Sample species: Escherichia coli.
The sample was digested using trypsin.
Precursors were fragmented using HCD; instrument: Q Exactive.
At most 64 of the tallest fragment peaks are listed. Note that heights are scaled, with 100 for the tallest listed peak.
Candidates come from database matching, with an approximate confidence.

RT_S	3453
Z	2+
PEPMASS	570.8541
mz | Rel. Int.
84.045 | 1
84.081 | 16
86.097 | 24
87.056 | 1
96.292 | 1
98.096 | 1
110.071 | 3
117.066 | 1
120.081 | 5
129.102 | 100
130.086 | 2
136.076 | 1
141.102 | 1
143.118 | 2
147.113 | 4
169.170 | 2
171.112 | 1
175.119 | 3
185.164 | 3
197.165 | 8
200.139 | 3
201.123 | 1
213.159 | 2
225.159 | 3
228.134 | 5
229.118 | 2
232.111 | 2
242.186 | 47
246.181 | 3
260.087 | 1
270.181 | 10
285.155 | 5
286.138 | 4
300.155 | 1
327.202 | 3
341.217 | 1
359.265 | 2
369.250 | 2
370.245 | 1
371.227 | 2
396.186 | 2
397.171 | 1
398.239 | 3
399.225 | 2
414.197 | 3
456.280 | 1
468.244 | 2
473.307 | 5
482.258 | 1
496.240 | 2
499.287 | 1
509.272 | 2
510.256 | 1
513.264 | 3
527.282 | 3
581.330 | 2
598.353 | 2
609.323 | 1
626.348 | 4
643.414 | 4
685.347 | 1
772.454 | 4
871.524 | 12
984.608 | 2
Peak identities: y1 +K = 147.11; y2 +V = 246.18; y3 +L = 359.27; y4 +N = 473.31; y6 +GI = 643.41; y7 +E = 772.45; y8 +V = 871.52; y9 +I = 984.61; b2 +(cam)-VI = 270.18; b3 +V = 369.25; y1-17 = 130.09; y4-17 = 456.28; a1 = 129.10; a2 = 242.19; internal GI-28 = 143.12; internal GI = 171.11; internal IV-28 = 185.16; internal IN-28 = 200.14; internal VE-28 = 201.12; internal IV = 213.16; internal IN = 228.13; internal VE = 229.12; internal GIN = 285.16; internal VEG = 286.14; internal EGI = 300.16; internal NLV = 327.20; internal INL = 341.22; internal GINL = 398.24; internal IVEG = 399.23; internal EGIN = 414.20; imm E-18 = 84.05; imm K-17 = 84.08; imm L/I = 86.10; imm N = 87.06
Putative peptide: (cam)-VIVEGINLVK [0.90]
Formula: C52H93N13O15 | Calculated monoisotopic mass: 1139.6914 Da | Mass error: +2.0 ppm | Explained intensity: 81% | Bond coverage: 8 of 9 | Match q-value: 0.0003 | Source protein: Large ribosomal subunit protein uL24 (rplX, P60625) | Taxon: Escherichia coli | Observed mass: 1139.694 Da | Stretches of unproven order: G5-I6